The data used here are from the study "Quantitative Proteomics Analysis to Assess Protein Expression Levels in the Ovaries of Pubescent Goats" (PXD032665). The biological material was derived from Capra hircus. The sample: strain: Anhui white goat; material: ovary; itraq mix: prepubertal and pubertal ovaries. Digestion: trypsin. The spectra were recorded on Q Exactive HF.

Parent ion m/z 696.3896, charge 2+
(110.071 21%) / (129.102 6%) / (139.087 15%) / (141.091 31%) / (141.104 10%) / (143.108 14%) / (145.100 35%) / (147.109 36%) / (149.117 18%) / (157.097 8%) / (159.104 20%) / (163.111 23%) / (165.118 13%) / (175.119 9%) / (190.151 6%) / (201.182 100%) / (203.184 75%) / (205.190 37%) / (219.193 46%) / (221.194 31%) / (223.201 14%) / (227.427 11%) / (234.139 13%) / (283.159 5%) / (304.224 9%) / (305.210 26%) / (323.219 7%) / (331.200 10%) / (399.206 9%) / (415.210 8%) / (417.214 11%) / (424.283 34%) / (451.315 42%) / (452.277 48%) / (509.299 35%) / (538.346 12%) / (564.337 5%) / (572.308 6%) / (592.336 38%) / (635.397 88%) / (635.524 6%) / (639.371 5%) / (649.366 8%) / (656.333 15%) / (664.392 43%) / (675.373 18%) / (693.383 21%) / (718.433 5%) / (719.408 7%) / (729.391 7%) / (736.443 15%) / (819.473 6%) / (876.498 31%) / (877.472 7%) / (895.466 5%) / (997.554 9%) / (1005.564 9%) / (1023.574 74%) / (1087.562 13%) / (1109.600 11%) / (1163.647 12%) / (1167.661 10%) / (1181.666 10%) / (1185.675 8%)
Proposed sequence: (+304.21)-FGM(+15.99)TPSK(+304.21) - 99%
Calculated monoisotopic mass: 1390.7740 Da; Precursor error: -6.7 ppm; Matched intensity: 34%; Cleavages seen: 6 of 6; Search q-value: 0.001; Observed mass: 1390.765 Da
Peaks accounted for: y3+ 635.397, b1+ 452.277, prec-CH4SO++ 664.392, y1+ 451.315, b3-CH4SO+ 592.336, b2+ 509.299, a1+ 424.283, y6-CH4SO+ 876.498, tag ion 305.210, b4-CH4SO+ 693.383, b3+ 656.333, y4+ 736.443, y2+ 538.346, y4-H2O+ 718.433